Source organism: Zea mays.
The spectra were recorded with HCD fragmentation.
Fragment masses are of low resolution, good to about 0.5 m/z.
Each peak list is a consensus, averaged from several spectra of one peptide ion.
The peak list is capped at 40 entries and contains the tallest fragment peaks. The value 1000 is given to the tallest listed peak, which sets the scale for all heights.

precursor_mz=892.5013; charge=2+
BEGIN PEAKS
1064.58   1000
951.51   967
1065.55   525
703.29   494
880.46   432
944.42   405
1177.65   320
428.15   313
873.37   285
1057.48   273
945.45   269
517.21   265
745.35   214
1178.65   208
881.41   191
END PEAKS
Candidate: QLSDYIIAALVEALHK
Assignment confidence: 0.90
Not ruled out: n/a
PTMs: none
Elemental formula: C82H134N20O24
Calculated monoisotopic mass: 1782.9880 Da
Intensity explained: 67%
Backbone bonds with an ion: 4 of 15
Peak identities:
mz,ion
703.29,b6-NH3
880.46,y8
881.41,y8 iso1
951.51,y9
1064.58,y10
1065.55,y10 iso1
1177.65,y11
1178.65,y11 iso1